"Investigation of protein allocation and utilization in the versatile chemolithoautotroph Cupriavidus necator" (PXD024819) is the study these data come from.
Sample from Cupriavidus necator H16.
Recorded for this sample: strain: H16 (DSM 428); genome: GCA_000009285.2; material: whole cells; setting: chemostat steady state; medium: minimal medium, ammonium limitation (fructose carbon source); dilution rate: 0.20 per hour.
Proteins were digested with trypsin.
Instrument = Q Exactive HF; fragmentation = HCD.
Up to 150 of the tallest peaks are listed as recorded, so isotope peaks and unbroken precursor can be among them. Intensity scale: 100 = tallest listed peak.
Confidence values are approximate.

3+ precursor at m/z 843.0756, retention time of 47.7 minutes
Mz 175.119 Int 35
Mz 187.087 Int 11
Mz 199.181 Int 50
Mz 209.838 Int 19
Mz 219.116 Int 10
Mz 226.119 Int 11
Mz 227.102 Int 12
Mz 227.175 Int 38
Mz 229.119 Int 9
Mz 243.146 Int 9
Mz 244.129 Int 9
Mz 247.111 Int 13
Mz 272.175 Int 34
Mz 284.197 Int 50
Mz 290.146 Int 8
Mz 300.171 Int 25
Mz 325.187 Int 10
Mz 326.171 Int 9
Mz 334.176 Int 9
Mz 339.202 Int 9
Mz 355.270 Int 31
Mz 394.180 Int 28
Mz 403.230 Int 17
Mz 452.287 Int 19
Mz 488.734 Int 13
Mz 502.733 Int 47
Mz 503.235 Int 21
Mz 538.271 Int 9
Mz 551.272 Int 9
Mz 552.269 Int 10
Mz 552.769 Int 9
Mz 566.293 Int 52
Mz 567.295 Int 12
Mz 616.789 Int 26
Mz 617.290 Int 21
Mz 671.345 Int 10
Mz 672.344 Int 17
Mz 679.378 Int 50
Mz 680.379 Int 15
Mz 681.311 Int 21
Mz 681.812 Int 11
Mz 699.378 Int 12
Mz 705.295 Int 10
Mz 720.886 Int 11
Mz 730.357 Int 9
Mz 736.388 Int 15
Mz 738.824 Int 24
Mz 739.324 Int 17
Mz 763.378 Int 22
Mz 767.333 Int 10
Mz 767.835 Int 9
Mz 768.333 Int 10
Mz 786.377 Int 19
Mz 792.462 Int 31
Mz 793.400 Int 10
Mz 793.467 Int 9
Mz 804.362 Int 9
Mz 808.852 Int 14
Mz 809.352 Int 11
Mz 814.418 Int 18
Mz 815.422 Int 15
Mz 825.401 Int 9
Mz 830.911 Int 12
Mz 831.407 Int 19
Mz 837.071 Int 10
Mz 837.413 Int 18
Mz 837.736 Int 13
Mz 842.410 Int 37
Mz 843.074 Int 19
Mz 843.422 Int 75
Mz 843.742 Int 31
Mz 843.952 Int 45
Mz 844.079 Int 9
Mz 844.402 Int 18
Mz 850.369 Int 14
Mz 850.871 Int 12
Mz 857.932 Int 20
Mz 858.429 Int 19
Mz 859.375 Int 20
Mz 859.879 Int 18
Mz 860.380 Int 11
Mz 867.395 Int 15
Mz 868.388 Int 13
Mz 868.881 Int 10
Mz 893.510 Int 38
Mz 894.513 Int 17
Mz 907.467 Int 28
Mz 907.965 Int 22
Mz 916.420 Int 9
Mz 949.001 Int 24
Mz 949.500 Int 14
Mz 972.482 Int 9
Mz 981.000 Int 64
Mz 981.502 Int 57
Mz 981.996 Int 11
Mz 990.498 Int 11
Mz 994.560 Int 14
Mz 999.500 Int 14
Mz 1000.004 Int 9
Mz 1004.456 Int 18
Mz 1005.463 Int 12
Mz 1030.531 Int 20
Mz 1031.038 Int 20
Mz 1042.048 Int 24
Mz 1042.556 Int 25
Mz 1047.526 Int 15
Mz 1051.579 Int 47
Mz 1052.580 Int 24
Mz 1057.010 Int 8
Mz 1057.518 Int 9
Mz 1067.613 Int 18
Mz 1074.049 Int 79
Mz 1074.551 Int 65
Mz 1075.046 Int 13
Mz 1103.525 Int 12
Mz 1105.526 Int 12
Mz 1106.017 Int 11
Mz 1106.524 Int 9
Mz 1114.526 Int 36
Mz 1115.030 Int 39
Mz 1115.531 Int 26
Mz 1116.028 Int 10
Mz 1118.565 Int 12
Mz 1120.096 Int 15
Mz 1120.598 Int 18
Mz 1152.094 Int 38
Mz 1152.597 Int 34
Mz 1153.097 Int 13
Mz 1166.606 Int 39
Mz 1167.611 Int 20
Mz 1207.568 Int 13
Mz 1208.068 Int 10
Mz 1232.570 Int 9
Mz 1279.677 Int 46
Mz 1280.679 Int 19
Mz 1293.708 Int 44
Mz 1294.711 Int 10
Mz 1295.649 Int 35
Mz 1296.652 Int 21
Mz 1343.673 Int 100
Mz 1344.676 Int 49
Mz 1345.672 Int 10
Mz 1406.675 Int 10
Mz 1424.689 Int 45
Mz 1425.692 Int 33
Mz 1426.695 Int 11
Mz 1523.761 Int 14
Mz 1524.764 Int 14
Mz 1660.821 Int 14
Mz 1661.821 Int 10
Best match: LWDDHTVHVEEDGTTLLYIDR (confidence 0.99)
PTMs: none | Molecular formula: C112H167N29O38 | Precursor error: +0.9 ppm | Share of listed intensity explained: 45% | Species: Cupriavidus necator | Residues whose order the peaks leave open: H5-V7
Peak identities:
m/z 175.12: y1
m/z 199.18: internal LL-28
m/z 227.18: internal LL
m/z 229.12: internal VE
m/z 272.18: a2
m/z 290.15: y2
m/z 300.17: b2
m/z 403.23: y3
m/z 502.73: b8(2+)
m/z 503.24: b8(2+) iso1
m/z 552.27: b9(2+)
m/z 552.77: b9(2+) iso1
m/z 566.29: y4
m/z 567.30: y4 iso1
m/z 616.79: b10(2+)
m/z 617.29: b10(2+) iso1
m/z 679.38: y5
m/z 680.38: y5 iso1
m/z 681.31: b11(2+)
m/z 681.81: b11(2+) iso1
m/z 738.82: b12(2+)
m/z 739.32: b12(2+) iso1
m/z 767.33: b13(2+)
m/z 767.84: b13(2+) iso1
m/z 768.33: b13(2+) iso2
m/z 792.46: y6
m/z 793.47: y6 iso1
m/z 808.85: b14-18(2+)
m/z 809.35: b14-18(2+) iso1
m/z 830.91: y14(2+)
m/z 831.41: y14(2+) iso1
m/z 837.07: parent-18(3+)
m/z 843.07: parent(3+)
m/z 859.38: b15-18(2+)
m/z 859.88: b15-18(2+) iso1
m/z 860.38: b15-18(2+) iso2
m/z 867.40: b7
m/z 868.39: b15(2+)
m/z 893.51: y7
m/z 894.51: y7 iso1
m/z 990.50: y17-18(2+)
m/z 994.56: y8
m/z 999.50: y17(2+)
m/z 1000.00: y17(2+) iso1
m/z 1004.46: b8
m/z 1005.46: b8 iso1
m/z 1051.58: y9
m/z 1052.58: y9 iso1
m/z 1057.01: y18(2+)
m/z 1057.52: y18(2+) iso1
m/z 1103.53: b9
m/z 1105.53: y19-18(2+)
m/z 1114.53: y19(2+)
m/z 1115.03: y19(2+) iso1
m/z 1115.53: y19(2+) iso2
m/z 1116.03: y19(2+) iso3
m/z 1166.61: y10
m/z 1167.61: y10 iso1
m/z 1207.57: y20(2+)
m/z 1208.07: y20(2+) iso1
m/z 1232.57: b10
m/z 1295.65: y11
m/z 1296.65: y11 iso1
m/z 1406.68: y12-18
m/z 1424.69: y12
m/z 1425.69: y12 iso1
m/z 1426.70: y12 iso2
m/z 1523.76: y13
m/z 1524.76: y13 iso1
m/z 1660.82: y14
m/z 1661.82: y14 iso1